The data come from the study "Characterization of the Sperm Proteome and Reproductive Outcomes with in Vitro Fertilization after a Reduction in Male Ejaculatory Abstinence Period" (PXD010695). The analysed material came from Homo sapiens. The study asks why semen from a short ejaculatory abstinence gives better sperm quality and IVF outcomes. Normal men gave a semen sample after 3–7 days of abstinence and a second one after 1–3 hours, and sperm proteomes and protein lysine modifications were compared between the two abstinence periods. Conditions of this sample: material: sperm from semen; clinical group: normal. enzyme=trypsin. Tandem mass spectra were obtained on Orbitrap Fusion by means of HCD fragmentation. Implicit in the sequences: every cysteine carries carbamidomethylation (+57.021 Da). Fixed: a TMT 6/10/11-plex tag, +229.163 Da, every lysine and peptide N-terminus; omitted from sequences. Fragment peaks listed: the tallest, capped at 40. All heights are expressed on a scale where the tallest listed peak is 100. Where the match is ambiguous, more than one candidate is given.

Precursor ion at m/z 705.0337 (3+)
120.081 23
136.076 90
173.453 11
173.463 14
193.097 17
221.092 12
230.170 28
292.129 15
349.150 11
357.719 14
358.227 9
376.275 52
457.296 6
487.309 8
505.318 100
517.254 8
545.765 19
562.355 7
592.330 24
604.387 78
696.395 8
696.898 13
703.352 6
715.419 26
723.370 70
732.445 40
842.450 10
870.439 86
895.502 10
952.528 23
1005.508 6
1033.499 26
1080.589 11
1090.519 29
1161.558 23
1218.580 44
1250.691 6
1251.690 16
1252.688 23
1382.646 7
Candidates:
* QSFMFYGAGYQVEK	0.99
Formula: C93[13C]8H147N19[15N]2O26S
Precursor error: +1.7 ppm
Backbone bonds with an ion: 12 of 13
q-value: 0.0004
Protein match: Transmembrane protease serine 2 (TMPRSS2, O15393)
Location: 317-330
Precursor neutral mass: 2112.079 Da
Fragment matches:
m/z 120.081: imm F
m/z 136.076: imm Y
m/z 193.097: int. YG-CO
m/z 221.092: int. YG
m/z 230.170: whole tag
m/z 292.129: int. YQ
m/z 349.150: int. GYQ
m/z 357.719: y4-H2O++
m/z 358.227: b1
m/z 376.275: y1
m/z 487.309: y2-H2O
m/z 505.318: y2
m/z 592.330: b3
m/z 604.387: y3
m/z 715.419: y4-NH3
m/z 723.370: b4
m/z 732.445: y4
m/z 870.439: b5
m/z 895.502: y5
m/z 952.528: y6
m/z 1005.508: a6
m/z 1033.499: b6
m/z 1080.589: y8
m/z 1090.519: b7
m/z 1161.558: b8
m/z 1218.580: b9